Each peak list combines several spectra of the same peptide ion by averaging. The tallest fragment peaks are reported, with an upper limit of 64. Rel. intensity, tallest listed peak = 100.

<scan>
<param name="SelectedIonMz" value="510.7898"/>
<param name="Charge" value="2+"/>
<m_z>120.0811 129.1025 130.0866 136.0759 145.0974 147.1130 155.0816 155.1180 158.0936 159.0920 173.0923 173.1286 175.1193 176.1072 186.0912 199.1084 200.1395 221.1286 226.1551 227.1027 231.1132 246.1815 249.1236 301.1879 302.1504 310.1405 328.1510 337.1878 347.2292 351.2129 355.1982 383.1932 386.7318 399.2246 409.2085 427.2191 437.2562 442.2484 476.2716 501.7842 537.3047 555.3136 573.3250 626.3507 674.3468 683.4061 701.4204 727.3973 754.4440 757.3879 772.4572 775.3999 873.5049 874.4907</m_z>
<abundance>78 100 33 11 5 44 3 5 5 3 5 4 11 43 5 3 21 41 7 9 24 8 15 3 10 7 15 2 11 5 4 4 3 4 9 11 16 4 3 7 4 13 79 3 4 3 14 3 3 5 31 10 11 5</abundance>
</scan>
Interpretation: FTAKPETVK
Match confidence: confident, 99%
PTMs: none; Stretches of unproven order: none
Peak assignments: 129.1025 y1-H2O+; 573.3250 y5+; 120.0811 immonium F; 147.1130 y1+; 221.1286 a2+; 130.0866 y1-NH3+; 772.4572 y7+; 231.1132 b2-H2O+; 200.1395 internal-AK; 437.2562 y8++; 249.1236 b2+; 328.1510 internal-PET; 701.4204 y6+; 555.3136 y5-H2O+; 347.2292 y3+; 873.5049 y8+; 427.2191 internal-PETV; 775.3999 b7+; 302.1504 b3-H2O+; 227.1027 internal-PE; 246.1815 y2+; 226.1551 internal-KP; 310.1405 internal-PET-H2O; 501.7842 precursor-H2O++; 145.0974 internal-TA-CO; 351.2129 y6++; 757.3879 b7-H2O+; 173.0923 internal-TA; 674.3468 b6+; 355.1982 internal-KPE; 386.7318 y7++; 199.1084 internal-PE-CO; 301.1879 internal-TAK; 476.2716 y4+; 155.0816 internal-TA-H2O; 754.4440 y7-H2O+; 683.4061 y6-H2O+; 337.1878 internal-KPE-H2O

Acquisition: Derived from Escherichia coli. Frag. method: HCD.